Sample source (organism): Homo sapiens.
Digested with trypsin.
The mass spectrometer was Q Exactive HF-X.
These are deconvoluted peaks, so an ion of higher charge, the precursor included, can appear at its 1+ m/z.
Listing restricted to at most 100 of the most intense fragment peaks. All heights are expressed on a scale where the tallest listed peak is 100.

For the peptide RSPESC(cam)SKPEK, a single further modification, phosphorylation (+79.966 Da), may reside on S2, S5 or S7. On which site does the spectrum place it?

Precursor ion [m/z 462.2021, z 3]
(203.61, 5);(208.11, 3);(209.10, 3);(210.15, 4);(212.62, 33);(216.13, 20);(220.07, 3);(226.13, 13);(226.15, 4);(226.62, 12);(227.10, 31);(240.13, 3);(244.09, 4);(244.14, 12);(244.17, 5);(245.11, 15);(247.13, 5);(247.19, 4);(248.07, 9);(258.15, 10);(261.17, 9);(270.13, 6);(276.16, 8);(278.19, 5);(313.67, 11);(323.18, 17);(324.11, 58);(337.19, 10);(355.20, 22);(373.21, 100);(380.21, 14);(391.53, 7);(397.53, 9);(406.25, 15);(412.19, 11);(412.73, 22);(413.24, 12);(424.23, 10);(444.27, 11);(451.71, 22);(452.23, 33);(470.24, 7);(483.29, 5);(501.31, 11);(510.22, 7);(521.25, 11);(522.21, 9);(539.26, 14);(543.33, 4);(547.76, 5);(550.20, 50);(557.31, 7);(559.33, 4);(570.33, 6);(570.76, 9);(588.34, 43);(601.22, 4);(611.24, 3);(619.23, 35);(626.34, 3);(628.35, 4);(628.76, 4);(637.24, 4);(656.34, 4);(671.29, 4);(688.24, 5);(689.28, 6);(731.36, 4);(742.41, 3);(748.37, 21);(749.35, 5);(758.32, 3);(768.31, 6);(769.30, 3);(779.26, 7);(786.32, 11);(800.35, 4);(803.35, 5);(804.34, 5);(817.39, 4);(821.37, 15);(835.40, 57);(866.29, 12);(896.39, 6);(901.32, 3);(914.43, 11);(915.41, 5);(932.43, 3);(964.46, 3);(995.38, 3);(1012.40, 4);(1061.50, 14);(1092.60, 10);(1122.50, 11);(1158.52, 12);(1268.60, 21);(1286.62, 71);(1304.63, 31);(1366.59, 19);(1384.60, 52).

The modification is on S2: RS(ph)PESC(cam)SKPEK. The ion evidence from b2 at 324.11, b4 at 550.20 and y7 at 835.40 matches a modified S2 and not a modification on S5. b2 at 324.11, b4 at 550.20 and y7 at 835.40 will fit S2 but will not fit S7.

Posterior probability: 0.99
Peaks accounted for: int SK (216.13), int SC(cam)-CO (220.07), b2-H3PO4 (226.13), int KP (226.15), b4-H3PO4^2+ (226.62), int PE (227.10), int SC(cam) (248.07), y2-H2O (258.15), b5-H3PO4^2+ (270.13), y2 (276.16), b3-H3PO4 (323.18), b2 (324.11), y3-H2O (355.20), y3 (373.21), b4-H3PO4 (452.23), y4-H2O (483.29), y4 (501.31), b5-H3PO4 (539.26), b4 (550.20), y5-H2O (570.33), b10-H3PO4^2+ (570.76), y5 (588.34), b10-NH3^2+ (611.24), b5-H2O (619.23), b5 (637.24), y6 (748.37), b6-H2O (779.26), b7-H3PO4 (786.32), y7-H2O (817.39), y7 (835.40), b7-H2O (866.29), b8-H3PO4 (914.43), y8 (964.46), b8-NH3 (995.38), b8 (1012.40), y9 (1061.50), p (1384.60)